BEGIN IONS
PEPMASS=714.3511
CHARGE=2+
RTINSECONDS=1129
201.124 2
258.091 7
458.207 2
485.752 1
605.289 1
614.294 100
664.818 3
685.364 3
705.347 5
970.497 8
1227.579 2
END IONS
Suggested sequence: VTPC[+57.0215]PTSPSSPAAR
P(correct): 0.90
Modified residues: carbamidomethylation on C4
Elemental formula: C59H98N18O21S
Intensity explained: 100%
Cleavages seen: 4 of 13
Identified fragments:
685.364  y7
970.497  y10
485.752  y10(2+)
1227.579  y12
614.294  y12(2+)
664.818  y13(2+)
201.124  b2
458.207  b4
605.289  y12-18(2+)
705.347  parent-18(2+)
258.091  internal PC[+57.0215]

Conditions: The data were collected using HCD fragmentation. Material: synthetic peptides.